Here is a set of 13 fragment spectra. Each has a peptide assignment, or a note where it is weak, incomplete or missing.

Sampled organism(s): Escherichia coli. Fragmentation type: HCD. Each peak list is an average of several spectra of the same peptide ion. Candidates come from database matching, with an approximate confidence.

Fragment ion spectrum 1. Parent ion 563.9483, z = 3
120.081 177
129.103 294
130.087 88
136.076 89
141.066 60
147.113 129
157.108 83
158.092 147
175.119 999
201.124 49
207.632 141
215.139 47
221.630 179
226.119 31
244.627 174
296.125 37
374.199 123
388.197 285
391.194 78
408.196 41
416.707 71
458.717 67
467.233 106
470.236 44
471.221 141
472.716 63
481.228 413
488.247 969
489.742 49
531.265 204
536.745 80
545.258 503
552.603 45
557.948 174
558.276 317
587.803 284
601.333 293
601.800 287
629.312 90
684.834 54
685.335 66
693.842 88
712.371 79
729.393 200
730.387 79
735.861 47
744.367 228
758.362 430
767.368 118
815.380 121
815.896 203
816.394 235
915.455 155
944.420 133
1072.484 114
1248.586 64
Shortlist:
#1 RREFGEGEQLPSER: 99%
Protein's organism: Escherichia coli
Matched peaks: 120.081 = immonium F, 157.108 = b(2)^2, 158.092 = y(1)-NH3, 175.119 = y(1), 221.630 = b(3)^2, 244.627 = y(4)^2, 388.197 = b(6)^2, 391.194 = y(3), 408.196 = b(7)-NH3^2, 416.707 = b(7)^2, 470.236 = y(4)-H2O, 471.221 = y(4)-NH3, 472.716 = b(8)-NH3^2, 481.228 = b(8)^2, 488.247 = y(4), 536.745 = b(9)-NH3^2, 545.258 = b(9)^2, 557.948 = prec-H2O^3, 558.276 = prec-NH3^3, 601.333 = y(5), 601.800 = b(10)^2, 629.312 = b(5)-NH3, 684.834 = b(12)-H2O^2, 685.335 = b(12)-NH3^2, 693.842 = b(12)^2, 729.393 = y(6), 730.387 = y(6) M+1, 758.362 = b(13)^2, 767.368 = y(13)^2, 815.380 = b(7)-NH3, 915.455 = y(8), 944.420 = b(8)-NH3, 1072.484 = b(9)-NH3, 1248.586 = y(11)

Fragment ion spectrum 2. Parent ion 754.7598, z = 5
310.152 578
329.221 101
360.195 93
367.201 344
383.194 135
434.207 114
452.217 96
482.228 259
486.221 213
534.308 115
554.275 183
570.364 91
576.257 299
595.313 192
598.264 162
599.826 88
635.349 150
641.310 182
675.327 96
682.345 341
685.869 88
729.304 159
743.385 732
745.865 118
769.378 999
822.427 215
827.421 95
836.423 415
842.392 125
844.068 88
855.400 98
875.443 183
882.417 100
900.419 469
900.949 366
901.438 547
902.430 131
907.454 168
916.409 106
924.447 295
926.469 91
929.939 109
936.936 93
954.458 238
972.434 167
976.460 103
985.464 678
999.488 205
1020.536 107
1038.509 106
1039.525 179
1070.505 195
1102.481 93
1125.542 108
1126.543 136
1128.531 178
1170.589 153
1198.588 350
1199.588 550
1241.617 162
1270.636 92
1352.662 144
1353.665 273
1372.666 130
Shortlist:
#1 SKLQLGGVFHMATDWEPYAEHMLEVMSSIDGYK: 99%
Protein's organism: Escherichia coli
Matched peaks: 329.221 = b(3), 367.201 = y(3), 482.228 = y(4), 534.308 = b(10)^2, 570.364 = b(5), 576.257 = internal WEPY, 595.313 = y(5), 598.264 = internal PYAEH, 599.826 = b(11)^2, 635.349 = b(12)^2, 682.345 = y(6), 685.869 = b(13)^2, 729.304 = internal PYAEHM, 743.385 = b(14)^2, 769.378 = y(7), 827.421 = b(15)-H2O^2, 836.423 = b(15)^2, 855.400 = y(15)^2, 882.417 = y(8)-H2O, 900.419 = y(8), 900.949 = b(16)^2, 901.438 = b(16)^2 M+1, 924.447 = b(24)^3, 936.936 = y(16)^2, 976.460 = y(17)-H2O^2, 985.464 = y(17)^2, 999.488 = y(9), 1128.531 = y(10), 1199.588 = b(21)^2, 1241.617 = y(11), 1372.666 = y(12)

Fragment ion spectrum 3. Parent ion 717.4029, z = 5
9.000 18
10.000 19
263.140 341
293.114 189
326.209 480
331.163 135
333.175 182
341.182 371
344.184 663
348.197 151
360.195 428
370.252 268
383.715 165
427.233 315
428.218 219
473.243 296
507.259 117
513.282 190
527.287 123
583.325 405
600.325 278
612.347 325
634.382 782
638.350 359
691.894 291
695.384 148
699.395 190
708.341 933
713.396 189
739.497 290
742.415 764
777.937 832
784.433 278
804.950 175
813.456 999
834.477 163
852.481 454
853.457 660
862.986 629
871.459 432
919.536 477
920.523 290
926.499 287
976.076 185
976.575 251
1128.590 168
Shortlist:
#1 RVQEVTASLSGVYELILVAATDGTLAADVRPLVR: 90%
Protein's organism: Escherichia coli
Matched peaks: 263.140 = internal VY, 293.114 = internal YE, 348.197 = b(6)-H2O^2, 370.252 = y(6)^2, 383.715 = b(7)-H2O^2, 427.233 = b(8)-H2O^2, 513.282 = b(4), 527.287 = b(10)-H2O^2, 612.347 = b(5), 634.382 = y(12)^2, 691.894 = y(13)^2, 695.384 = b(6)-H2O, 713.396 = b(6), 739.497 = y(6), 742.415 = y(14)^2, 777.937 = y(15)^2, 784.433 = b(7), 804.950 = y(16)-NH3^2, 813.456 = y(16)^2, 853.457 = b(8)-H2O, 862.986 = y(17)^2, 871.459 = b(8), 919.536 = y(18)^2, 976.076 = y(19)^2, 976.575 = y(19)^2 M+1, 1128.590 = b(11)

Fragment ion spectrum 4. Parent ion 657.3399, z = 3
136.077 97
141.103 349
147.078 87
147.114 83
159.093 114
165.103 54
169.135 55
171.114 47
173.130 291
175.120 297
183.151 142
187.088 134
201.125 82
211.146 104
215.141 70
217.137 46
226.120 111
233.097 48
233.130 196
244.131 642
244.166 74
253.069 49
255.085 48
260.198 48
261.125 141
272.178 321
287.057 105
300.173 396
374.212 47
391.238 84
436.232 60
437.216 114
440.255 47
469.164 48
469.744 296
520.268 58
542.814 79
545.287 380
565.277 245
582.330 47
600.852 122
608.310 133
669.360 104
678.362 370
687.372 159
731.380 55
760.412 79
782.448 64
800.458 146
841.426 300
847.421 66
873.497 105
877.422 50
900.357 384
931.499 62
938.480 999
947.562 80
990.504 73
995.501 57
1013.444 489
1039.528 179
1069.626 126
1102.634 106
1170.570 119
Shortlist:
#1 SIKEQTLMTPYLQFDR: 99%
Protein's organism: Escherichia coli
Matched peaks: 136.077 = immonium Y, 173.130 = a(2), 175.120 = y(1), 201.125 = b(2), 374.212 = internal PYL, 437.216 = y(3), 440.255 = b(4)-H2O, 469.744 = y(7)^2, 520.268 = y(8)^2, 565.277 = y(4), 669.360 = b(6)-H2O, 678.362 = y(5), 687.372 = b(6), 782.448 = b(7)-H2O, 800.458 = b(7), 841.426 = y(6), 931.499 = b(8), 938.480 = y(7), 1039.528 = y(8), 1170.570 = y(9)

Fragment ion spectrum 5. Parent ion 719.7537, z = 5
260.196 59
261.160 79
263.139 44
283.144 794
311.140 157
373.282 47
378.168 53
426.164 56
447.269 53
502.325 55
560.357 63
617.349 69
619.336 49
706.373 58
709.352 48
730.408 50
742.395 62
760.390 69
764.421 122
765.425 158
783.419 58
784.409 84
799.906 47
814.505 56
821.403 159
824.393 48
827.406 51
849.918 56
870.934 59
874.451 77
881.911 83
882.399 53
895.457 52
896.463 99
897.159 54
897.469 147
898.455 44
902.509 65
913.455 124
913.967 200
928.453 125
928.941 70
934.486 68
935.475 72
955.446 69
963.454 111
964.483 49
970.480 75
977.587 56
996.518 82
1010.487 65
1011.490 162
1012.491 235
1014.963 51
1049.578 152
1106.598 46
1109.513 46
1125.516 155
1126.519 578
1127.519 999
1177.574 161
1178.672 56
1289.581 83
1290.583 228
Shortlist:
#1 SLEANNGHDGTWIAHPGLADTAM[Oxidation]AVFNDILGSRK: 60%
Matched peaks: 447.269 = y(4), 560.357 = y(5), 827.406 = y(15)^2, 902.509 = y(8), 970.480 = y(27)^3, 996.518 = y(19)^2, 1012.491 = b(29)^3, 1049.578 = y(9)

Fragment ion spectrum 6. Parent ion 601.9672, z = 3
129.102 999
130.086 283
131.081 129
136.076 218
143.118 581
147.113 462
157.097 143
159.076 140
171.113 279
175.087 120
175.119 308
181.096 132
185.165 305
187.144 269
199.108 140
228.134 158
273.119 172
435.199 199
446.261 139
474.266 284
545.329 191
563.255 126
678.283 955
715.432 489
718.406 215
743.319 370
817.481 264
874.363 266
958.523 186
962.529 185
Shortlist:
#1 RYDQDPAN[Deamidated]QGIVDALK: 99%
Protein's organism: Escherichia coli
Matched peaks: 129.102 = y(1)-H2O, 130.086 = y(1)-NH3, 136.076 = immonium Y, 147.113 = y(1), 435.199 = b(3), 446.261 = y(4), 545.329 = y(5), 563.255 = b(4), 678.283 = b(5), 715.432 = y(7), 958.523 = y(9)

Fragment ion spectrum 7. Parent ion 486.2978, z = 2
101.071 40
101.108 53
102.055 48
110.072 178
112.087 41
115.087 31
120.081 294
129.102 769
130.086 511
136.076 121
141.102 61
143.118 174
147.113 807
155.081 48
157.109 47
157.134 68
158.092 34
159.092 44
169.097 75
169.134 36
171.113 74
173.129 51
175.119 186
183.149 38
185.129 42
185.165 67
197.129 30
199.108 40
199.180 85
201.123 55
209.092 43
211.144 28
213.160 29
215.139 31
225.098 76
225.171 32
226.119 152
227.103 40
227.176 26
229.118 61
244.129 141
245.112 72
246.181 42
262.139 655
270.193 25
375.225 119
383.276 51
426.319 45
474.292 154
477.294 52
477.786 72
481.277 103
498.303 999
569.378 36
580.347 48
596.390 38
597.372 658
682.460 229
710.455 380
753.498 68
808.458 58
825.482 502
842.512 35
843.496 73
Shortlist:
#1 RLLDVLDK: 99%
Protein's organism: Escherichia coli
Matched peaks: 101.108 = immonium K, 112.087 = immonium R-NH3, 129.102 = y(1)-H2O, 130.086 = y(1)-NH3, 147.113 = y(1), 185.165 = internal VL-CO, 199.180 = internal LL-CO, 201.123 = internal LD-CO, 213.160 = internal VL, 227.176 = internal LL, 229.118 = internal LD, 244.129 = y(2)-H2O, 245.112 = y(2)-NH3, 262.139 = y(2), 270.193 = b(2), 375.225 = y(3), 383.276 = b(3), 474.292 = y(4), 477.294 = prec-H2O^2, 477.786 = prec-NH3^2, 481.277 = b(4)-NH3, 498.303 = b(4), 569.378 = a(5), 580.347 = b(5)-NH3, 597.372 = b(5), 682.460 = a(6), 710.455 = b(6), 808.458 = b(7)-NH3, 825.482 = b(7)

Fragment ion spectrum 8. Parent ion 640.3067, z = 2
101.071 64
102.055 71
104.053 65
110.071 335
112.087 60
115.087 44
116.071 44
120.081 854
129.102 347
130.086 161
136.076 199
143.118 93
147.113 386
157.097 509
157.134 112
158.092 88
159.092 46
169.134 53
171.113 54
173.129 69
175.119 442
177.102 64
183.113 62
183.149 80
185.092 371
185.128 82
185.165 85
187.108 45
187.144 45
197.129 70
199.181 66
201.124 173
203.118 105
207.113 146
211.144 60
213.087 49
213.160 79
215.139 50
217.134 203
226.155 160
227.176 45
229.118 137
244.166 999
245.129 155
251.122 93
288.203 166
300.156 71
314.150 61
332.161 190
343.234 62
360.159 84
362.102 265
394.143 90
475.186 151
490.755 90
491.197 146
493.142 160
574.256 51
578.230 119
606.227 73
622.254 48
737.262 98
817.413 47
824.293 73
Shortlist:
#1 SPFMDMDLVPK: 99%
Protein's organism: Escherichia coli
Matched peaks: 104.053 = immonium M, 120.081 = immonium F, 129.102 = y(1)-H2O, 130.086 = y(1)-NH3, 147.113 = y(1), 157.097 = a(2), 169.134 = internal VP-CO, 185.092 = b(2), 185.165 = internal LV-CO, 197.129 = internal VP, 201.124 = internal DL-CO, 213.160 = internal LV, 217.134 = internal PF-CO, 226.155 = y(2)-H2O, 229.118 = internal DL, 244.166 = y(2), 245.129 = internal PF, 314.150 = b(3)-H2O, 332.161 = b(3), 343.234 = y(3), 360.159 = internal MDL, 362.102 = internal DMD, 394.143 = internal FMD, 475.186 = internal DMDL, 491.197 = internal PFMD, 493.142 = internal MDMD, 578.230 = b(5), 737.262 = internal PFMDMD, 817.413 = y(7), 824.293 = b(7)

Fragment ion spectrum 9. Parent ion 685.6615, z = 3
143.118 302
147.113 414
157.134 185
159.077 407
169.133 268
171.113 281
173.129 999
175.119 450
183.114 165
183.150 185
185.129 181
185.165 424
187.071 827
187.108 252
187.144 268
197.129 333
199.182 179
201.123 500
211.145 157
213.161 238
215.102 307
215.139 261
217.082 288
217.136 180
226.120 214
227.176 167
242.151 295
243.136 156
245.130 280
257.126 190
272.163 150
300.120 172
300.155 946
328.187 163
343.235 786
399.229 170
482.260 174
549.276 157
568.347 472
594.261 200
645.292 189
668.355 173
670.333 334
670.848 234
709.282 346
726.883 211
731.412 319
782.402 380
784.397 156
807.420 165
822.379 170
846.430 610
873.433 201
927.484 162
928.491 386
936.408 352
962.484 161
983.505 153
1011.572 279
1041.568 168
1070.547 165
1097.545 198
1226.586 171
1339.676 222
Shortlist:
#1 SGSSDLLAAFGINLDM[Oxidation]NADK: 90%
Protein's organism: Escherichia coli
Matched peaks: 147.113 = y(1), 594.261 = y(5), 645.292 = y(6)-CH4SO, 709.282 = y(6), 936.408 = y(8)

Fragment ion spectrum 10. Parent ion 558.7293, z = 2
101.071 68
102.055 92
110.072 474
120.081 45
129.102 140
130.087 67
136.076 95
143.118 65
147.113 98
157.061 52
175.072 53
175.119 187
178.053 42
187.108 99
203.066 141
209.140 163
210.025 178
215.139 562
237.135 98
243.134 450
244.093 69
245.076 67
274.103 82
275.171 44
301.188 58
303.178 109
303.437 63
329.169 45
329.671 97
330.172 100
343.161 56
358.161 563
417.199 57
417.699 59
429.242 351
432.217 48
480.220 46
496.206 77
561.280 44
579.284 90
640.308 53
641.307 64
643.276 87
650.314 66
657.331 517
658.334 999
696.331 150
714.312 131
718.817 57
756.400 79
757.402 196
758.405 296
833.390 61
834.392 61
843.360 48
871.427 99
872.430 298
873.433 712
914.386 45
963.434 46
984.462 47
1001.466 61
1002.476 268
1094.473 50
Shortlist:
#1 SDAEAFSM[Oxidation]DK: 90%
Protein's organism: Escherichia coli
Matched peaks: 102.055 = immonium E, 120.081 = immonium F, 129.102 = y(1)-H2O, 130.087 = y(1)-NH3, 147.113 = y(1), 175.072 = a(2), 203.066 = b(2), 274.103 = b(3), 496.206 = y(4), 579.284 = y(5)-CH4SO, 643.276 = y(5), 650.314 = y(6)-CH4SO, 714.312 = y(6), 843.360 = y(7), 914.386 = y(8)

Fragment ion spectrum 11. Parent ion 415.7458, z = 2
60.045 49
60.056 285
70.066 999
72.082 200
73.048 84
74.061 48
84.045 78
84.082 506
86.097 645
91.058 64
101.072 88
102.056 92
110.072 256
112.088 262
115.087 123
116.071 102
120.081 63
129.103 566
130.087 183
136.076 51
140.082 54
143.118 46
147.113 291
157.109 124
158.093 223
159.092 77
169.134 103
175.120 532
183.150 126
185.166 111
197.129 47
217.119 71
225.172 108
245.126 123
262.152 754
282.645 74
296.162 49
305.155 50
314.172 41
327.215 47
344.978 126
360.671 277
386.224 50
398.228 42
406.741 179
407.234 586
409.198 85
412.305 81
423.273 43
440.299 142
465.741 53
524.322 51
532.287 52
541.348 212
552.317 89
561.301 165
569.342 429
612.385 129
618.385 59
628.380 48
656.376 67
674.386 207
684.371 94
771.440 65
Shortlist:
#1 RLGLESR: 99%
Protein's organism: Escherichia coli
Matched peaks: 60.045 = immonium S, 84.045 = immonium E-H2O, 86.097 = immonium L/I, 102.056 = immonium E, 112.088 = immonium R-NH3, 157.109 = y(1)-H2O, 158.093 = y(1)-NH3, 175.120 = y(1), 245.126 = y(2)-NH3, 262.152 = y(2), 327.215 = b(3), 406.741 = prec-H2O^2, 407.234 = prec-NH3^2, 412.305 = a(4), 423.273 = b(4)-NH3, 440.299 = b(4), 541.348 = a(5), 552.317 = b(5)-NH3, 561.301 = y(5), 569.342 = b(5), 628.380 = a(6), 656.376 = b(6), 674.386 = y(6)

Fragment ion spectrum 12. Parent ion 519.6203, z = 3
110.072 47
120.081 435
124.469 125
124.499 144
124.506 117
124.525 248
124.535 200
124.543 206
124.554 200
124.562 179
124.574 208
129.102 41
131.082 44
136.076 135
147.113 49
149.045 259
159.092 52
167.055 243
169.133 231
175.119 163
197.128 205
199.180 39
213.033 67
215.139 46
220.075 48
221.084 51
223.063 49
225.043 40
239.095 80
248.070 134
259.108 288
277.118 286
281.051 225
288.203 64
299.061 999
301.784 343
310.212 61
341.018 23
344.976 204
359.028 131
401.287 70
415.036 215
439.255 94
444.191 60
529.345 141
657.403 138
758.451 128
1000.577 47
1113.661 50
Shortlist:
#1 SC[Carbamidomethyl]PVIELTQQLIR: 90%
Protein's organism: Escherichia coli
Matched peaks: 175.119 = y(1), 220.075 = a(2), 248.070 = b(2), 288.203 = y(2), 401.287 = y(3), 444.191 = b(4), 529.345 = y(4), 657.403 = y(5), 758.451 = y(6), 1000.577 = y(8), 1113.661 = y(9)

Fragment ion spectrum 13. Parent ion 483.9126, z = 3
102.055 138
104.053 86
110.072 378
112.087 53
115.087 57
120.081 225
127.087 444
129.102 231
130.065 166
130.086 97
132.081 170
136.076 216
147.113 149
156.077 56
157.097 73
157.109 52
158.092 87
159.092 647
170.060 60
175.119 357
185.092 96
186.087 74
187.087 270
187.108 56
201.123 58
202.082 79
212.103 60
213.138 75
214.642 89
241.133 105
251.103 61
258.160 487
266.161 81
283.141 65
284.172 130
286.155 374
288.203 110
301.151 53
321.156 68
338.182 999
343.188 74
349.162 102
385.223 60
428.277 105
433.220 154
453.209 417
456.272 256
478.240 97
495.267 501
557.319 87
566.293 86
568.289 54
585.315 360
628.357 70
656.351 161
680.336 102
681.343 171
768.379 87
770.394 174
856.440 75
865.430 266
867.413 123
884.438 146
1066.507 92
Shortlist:
#1 RWLEANNIDYR: 99%
Protein's organism: Escherichia coli
Matched peaks: 102.055 = immonium E, 112.087 = immonium R-NH3, 136.076 = immonium Y, 157.109 = y(1)-H2O, 158.092 = y(1)-NH3, 159.092 = immonium W, 175.119 = y(1), 186.087 = internal AN, 321.156 = y(2)-NH3, 338.182 = y(2), 343.188 = b(2), 428.277 = a(3), 453.209 = y(3), 456.272 = b(3), 478.240 = prec-NH3^3, 557.319 = a(4), 566.293 = y(4), 568.289 = b(4)-NH3, 585.315 = b(4), 628.357 = a(5), 656.351 = b(5), 680.336 = y(5), 770.394 = b(6), 856.440 = a(7), 867.413 = b(7)-NH3, 884.438 = b(7)